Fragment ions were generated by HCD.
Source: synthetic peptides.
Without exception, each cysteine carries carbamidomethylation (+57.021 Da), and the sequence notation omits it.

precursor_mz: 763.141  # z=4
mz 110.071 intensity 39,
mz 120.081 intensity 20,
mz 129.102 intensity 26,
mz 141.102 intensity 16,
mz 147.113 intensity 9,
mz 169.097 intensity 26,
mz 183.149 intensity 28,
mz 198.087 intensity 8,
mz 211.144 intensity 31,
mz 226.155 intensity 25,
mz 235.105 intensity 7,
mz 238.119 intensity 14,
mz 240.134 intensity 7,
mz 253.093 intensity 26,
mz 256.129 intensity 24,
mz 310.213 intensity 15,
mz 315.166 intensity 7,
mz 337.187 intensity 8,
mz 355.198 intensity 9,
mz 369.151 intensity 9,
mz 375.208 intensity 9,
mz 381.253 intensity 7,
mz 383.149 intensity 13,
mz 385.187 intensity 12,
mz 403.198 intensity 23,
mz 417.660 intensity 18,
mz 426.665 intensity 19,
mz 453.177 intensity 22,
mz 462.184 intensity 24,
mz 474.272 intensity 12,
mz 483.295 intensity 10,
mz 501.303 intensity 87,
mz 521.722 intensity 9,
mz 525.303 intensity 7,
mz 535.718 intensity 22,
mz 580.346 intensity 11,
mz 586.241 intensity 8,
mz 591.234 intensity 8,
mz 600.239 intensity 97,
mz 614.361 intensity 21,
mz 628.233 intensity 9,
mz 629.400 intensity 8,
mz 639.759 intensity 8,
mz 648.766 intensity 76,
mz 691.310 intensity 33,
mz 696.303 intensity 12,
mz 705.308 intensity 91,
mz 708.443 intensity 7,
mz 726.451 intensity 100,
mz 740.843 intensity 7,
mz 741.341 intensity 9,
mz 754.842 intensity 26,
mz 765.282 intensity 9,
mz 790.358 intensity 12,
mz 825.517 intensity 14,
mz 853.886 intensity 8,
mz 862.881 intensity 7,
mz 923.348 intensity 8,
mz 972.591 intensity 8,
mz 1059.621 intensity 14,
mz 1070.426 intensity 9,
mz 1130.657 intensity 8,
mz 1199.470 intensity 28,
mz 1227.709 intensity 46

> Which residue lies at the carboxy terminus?
K (lysine).

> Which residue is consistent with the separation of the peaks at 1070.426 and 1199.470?
The difference is 129.044, which corresponds to glutamate (E), residue mass 129.043.

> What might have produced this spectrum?
  HDSSGSGHSAFEPLVASGVPASFVPKPGSLK (99%)

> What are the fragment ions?
m/z 110.071: imm. H
m/z 120.081: imm. F
m/z 129.102: y1-H2O
m/z 141.102: internal PA-CO
m/z 147.113: y1
m/z 169.097: internal PA
m/z 183.149: internal PL-CO
m/z 211.144: internal PL
m/z 226.155: internal PK
m/z 238.119: internal PAS-H2O
m/z 253.093: b2
m/z 256.129: internal PAS
m/z 310.213: internal PLV
m/z 315.166: internal VASG
m/z 355.198: internal VPAS
m/z 369.151: internal SGHS
m/z 381.253: internal PLVA
m/z 383.149: b8++
m/z 403.198: internal PASF
m/z 417.660: b9-H2O++
m/z 426.665: b9++
m/z 453.177: b10-H2O++
m/z 462.184: b10++
m/z 483.295: y5-H2O
m/z 501.303: y5
m/z 525.303: internal PLVASG
m/z 535.718: b11++
m/z 580.346: internal PKPGSL
m/z 591.234: b12-H2O++
m/z 600.239: b12++
m/z 614.361: y12++
m/z 628.233: b7
m/z 629.400: y6
m/z 639.759: b13-H2O++
m/z 648.766: b13++
m/z 696.303: b14-H2O++
m/z 705.308: b14++
m/z 708.443: y7-H2O
m/z 726.451: y7
m/z 754.842: b15++
m/z 790.358: b16++
m/z 825.517: y8
m/z 972.591: y9
m/z 1059.621: y10
m/z 1070.426: b11
m/z 1130.657: y11
m/z 1199.470: b12
m/z 1227.709: y12